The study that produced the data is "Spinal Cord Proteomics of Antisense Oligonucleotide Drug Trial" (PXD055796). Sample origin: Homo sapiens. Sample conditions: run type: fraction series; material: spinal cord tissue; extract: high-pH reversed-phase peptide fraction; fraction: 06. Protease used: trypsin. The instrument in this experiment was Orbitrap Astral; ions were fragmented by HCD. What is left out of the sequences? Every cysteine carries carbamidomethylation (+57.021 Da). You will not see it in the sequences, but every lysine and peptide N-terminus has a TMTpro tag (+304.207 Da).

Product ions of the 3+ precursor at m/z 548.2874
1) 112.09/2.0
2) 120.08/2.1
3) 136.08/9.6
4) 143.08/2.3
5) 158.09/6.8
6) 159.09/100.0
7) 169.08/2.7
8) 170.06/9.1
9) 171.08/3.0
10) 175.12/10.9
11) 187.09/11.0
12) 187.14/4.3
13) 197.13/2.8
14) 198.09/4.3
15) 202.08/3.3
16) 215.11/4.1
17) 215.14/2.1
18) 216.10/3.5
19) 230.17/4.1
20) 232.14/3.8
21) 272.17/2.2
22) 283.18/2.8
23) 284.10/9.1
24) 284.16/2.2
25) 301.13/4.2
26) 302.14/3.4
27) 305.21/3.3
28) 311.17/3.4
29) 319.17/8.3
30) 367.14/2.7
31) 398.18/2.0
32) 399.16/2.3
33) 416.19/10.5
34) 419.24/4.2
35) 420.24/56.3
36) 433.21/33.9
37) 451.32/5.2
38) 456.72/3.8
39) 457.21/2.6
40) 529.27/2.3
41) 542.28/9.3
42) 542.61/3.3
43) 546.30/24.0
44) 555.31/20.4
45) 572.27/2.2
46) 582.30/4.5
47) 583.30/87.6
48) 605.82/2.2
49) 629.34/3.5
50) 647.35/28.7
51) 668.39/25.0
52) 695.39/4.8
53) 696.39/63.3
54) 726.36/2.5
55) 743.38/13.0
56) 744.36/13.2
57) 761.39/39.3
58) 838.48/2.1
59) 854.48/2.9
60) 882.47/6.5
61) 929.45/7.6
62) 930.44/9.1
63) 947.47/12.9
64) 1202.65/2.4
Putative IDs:
#1 DYIWNTLNSGR, probability 99%
Modifications: only the fixed ones
Chemical formula: C67[13C]7H112N18[15N]2O22
Monoisotopic mass: 1641.8436 Da
Error: -1.9 ppm
Explained intensity: 87%
Bonds covered: 10 of 10
From protein: Citrate synthase, mitochondrial (CS, O75390)
Stretches of unproven order: none
Fragment ions:
mz,ion
112.09,immonium R-17
136.08,immonium Y
158.09,y1-17
159.09,immonium W
175.12,y1
187.14,int(TL-28)
197.13,int(TL-18)
198.09,int(NT-18)
202.08,int(NS)
215.11,y2-17
215.14,int(TL)
216.10,int(NT)
232.14,y2
301.13,int(WN)
302.14,y3-17
305.21,cleaved tag
319.17,y3
416.19,y4-17
420.24,b1
433.21,y4
529.27,y5-17
542.28,prec-18(3+)
542.61,prec-17(3+)
546.30,y5
555.31,a2
583.30,b2
629.34,y6-18
647.35,y6
668.39,a3
696.39,b3
743.38,y7-18
744.36,y7-17
761.39,y7
882.47,b4
929.45,y8-18
930.44,y8-17
947.47,y8